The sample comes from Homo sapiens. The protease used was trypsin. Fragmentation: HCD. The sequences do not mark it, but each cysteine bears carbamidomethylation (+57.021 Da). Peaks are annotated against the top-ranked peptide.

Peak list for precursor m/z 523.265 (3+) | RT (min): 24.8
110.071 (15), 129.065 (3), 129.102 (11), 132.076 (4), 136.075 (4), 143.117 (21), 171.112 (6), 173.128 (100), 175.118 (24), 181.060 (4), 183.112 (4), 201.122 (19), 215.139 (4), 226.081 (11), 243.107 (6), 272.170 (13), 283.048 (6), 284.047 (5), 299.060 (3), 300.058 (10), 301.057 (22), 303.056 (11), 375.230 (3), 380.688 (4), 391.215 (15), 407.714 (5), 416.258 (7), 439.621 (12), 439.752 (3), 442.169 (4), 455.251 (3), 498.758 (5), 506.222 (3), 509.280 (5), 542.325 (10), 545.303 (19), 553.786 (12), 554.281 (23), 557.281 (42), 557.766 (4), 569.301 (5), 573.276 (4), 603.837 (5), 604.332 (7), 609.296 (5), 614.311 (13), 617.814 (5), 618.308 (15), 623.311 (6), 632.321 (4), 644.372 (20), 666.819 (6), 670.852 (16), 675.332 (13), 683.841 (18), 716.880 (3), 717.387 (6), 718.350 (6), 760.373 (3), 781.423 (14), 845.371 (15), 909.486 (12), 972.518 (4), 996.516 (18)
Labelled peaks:
m/z 175.118: y1
m/z 416.258: y3
m/z 545.303: y4
m/z 644.372: y5
m/z 781.423: y6
m/z 391.215: y6^2
m/z 909.486: y8
m/z 455.251: y8^2
m/z 996.516: y9
m/z 498.758: y9^2
m/z 683.841: y12^2
m/z 201.122: b2
m/z 553.786: y10-H2O^2
m/z 554.281: y10-NH3^2
m/z 617.814: y11-H2O^2
m/z 618.308: y11-NH3^2
m/z 675.332: y12-NH3^2
m/z 183.112: b2-H2O
m/z 173.128: a2
m/z 129.065: int GA
m/z 243.107: int NQ
m/z 110.071: immonium H
Best match: SINQQSGAHVELQR as its M+1 isotope
Posterior probability: 85%
Chemical formula: C64H107N23O23; Matched intensity: 52%; Precursor neutral mass: 1566.773 Da (M+1 peak); Stretches of unproven order: S1-I2, N3-Q5, G7-A8, L12-Q13